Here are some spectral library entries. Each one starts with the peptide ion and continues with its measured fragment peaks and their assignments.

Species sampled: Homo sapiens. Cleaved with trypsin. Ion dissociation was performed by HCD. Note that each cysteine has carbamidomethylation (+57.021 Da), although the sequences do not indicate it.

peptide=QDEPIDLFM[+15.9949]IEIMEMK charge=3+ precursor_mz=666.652
m/z=110.072 | relInt=6; m/z=120.082 | relInt=100 | label=Imm-F; m/z=120.090 | relInt=4; m/z=129.103 | relInt=25 | label=y1-H2O;
m/z=130.087 | relInt=6 | label=y1-NH3; m/z=136.076 | relInt=29; m/z=143.119 | relInt=6; m/z=147.114 | relInt=9 | label=y1;
m/z=159.093 | relInt=6; m/z=167.056 | relInt=6; m/z=169.135 | relInt=4; m/z=171.114 | relInt=7;
m/z=175.121 | relInt=8; m/z=183.150 | relInt=6 | label=int. PI-CO; m/z=201.125 | relInt=6 | label=int. ID-CO; m/z=211.144 | relInt=5 | label=int. PI;
m/z=214.087 | relInt=5; m/z=225.044 | relInt=6; m/z=227.066 | relInt=4 | label=b2-NH3; m/z=229.119 | relInt=5 | label=int. ID;
m/z=235.108 | relInt=4; m/z=239.096 | relInt=6; m/z=243.135 | relInt=9 | label=int. IE; m/z=244.094 | relInt=5 | label=b2;
m/z=278.155 | relInt=23 | label=y2; m/z=283.145 | relInt=22; m/z=326.172 | relInt=17 | label=int. PID; m/z=341.020 | relInt=5;
m/z=355.071 | relInt=36; m/z=359.031 | relInt=96; m/z=373.136 | relInt=7 | label=b3; m/z=374.175 | relInt=6 | label=int. EIM;
m/z=389.186 | relInt=6 | label=y3-H2O; m/z=429.091 | relInt=41; m/z=431.073 | relInt=8; m/z=538.239 | relInt=23 | label=y4;
m/z=553.247 | relInt=6; m/z=628.382 | relInt=4; m/z=651.324 | relInt=28 | label=y5; m/z=675.347 | relInt=17;
m/z=680.293 | relInt=14 | label=b6-H2O; m/z=698.303 | relInt=24 | label=b6; m/z=763.311 | relInt=7; m/z=763.817 | relInt=7;
m/z=770.867 | relInt=6; m/z=780.359 | relInt=36; m/z=781.383 | relInt=5; m/z=782.373 | relInt=8;
m/z=788.432 | relInt=34; m/z=793.385 | relInt=7; m/z=811.388 | relInt=31 | label=b7; m/z=812.849 | relInt=6;
m/z=816.445 | relInt=5; m/z=844.397 | relInt=19; m/z=856.366 | relInt=17; m/z=869.794 | relInt=5;
m/z=893.450 | relInt=44 | label=y7; m/z=901.511 | relInt=8; m/z=913.911 | relInt=7; m/z=941.423 | relInt=27 | label=b8-NH3;
m/z=976.491 | relInt=19 | label=y8-CH4SO; m/z=1040.490 | relInt=20 | label=y8; m/z=1105.480 | relInt=7; m/z=1332.661 | relInt=6
Posterior probability: 99%